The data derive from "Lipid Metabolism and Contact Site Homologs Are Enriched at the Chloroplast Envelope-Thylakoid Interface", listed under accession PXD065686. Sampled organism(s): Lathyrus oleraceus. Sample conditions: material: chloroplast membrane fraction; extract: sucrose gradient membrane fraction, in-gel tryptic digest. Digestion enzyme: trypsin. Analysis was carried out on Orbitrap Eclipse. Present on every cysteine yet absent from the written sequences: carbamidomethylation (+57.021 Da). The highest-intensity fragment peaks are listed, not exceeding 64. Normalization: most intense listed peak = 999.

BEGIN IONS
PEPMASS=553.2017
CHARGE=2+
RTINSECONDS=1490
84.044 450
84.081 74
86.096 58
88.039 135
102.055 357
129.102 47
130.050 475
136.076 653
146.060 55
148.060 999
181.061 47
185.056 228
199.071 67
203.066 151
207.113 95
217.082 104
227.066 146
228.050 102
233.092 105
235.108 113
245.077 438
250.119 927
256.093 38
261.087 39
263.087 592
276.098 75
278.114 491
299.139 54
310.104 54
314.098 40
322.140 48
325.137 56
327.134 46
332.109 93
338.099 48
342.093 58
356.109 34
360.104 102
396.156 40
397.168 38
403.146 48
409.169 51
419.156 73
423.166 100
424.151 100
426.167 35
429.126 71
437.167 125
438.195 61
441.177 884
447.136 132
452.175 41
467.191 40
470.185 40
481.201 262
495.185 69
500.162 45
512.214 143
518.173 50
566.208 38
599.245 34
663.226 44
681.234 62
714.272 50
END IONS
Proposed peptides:
* NYYASDEDE [99%]
Calculated monoisotopic mass: 1104.3884 Da; Matched intensity: 80%; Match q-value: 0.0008; Source protein: Uncharacterized protein (KIW84_061211, A0A9D5A426); Organism: Pisum sativum; Observed mass: 1104.389 Da; Residues the ladder does not order: N1-Y2
Matched peaks: immonium E-H2O = 84.044 | immonium D = 88.039 | immonium E = 102.055 | y1-H2O = 130.050 | immonium Y = 136.076 | y1 = 148.060 | internal-SD-H2O = 185.056 | internal-SD = 203.066 | internal-YA-CO = 207.113 | internal-YA = 235.108 | y2-H2O = 245.077 | a2 = 250.119 | b2-NH3 = 261.087 | y2 = 263.087 | b2 = 278.114 | internal-YY-CO = 299.139 | internal-SDE-H2O = 314.098 | internal-YAS = 322.140 | internal-YY = 327.134 | internal-SDE = 332.109 | internal-DED-H2O = 342.093 | internal-DED = 360.104 | internal-ASDE = 403.146 | b3-H2O = 423.166 | b3-NH3 = 424.151 | internal-YASD = 437.167 | b3 = 441.177 | internal-SDED = 447.136 | b4-NH3 = 495.185 | b4 = 512.214 | b5 = 599.245 | b6 = 714.272